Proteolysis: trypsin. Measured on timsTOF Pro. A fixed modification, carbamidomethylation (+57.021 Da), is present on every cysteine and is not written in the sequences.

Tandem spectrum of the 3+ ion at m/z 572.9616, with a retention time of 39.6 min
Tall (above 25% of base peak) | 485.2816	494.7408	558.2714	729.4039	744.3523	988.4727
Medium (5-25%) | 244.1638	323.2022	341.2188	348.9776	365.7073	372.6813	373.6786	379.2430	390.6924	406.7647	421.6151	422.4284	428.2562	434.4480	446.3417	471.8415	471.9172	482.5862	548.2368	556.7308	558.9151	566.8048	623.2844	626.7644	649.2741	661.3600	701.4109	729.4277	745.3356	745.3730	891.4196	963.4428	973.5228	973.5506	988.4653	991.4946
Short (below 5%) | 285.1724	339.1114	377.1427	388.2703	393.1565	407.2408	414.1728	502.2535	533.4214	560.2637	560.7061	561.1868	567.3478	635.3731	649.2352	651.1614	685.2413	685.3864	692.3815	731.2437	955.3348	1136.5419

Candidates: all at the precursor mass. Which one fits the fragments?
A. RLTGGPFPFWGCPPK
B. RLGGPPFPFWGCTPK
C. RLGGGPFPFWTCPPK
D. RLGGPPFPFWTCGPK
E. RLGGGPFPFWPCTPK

Option A. Match counts for b and y ions: 12 for A, 1 for B, 3 for C, 1 for D and 2 for E.

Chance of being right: 99%
Peaks accounted for: 244.1638 -> y2 +PK, 341.2188 -> y3 +P, 558.2714 -> y5 +GC, 744.3523 -> y6 +W, 372.6813 -> y6++, 891.4196 -> y7 +F, 988.4727 -> y8 +P, 494.7408 -> y8++, 428.2562 -> b4, 485.2816 -> b5 +G, 729.4039 -> b7 +PF, 973.5228 -> b9 +PF, 701.4109 -> a7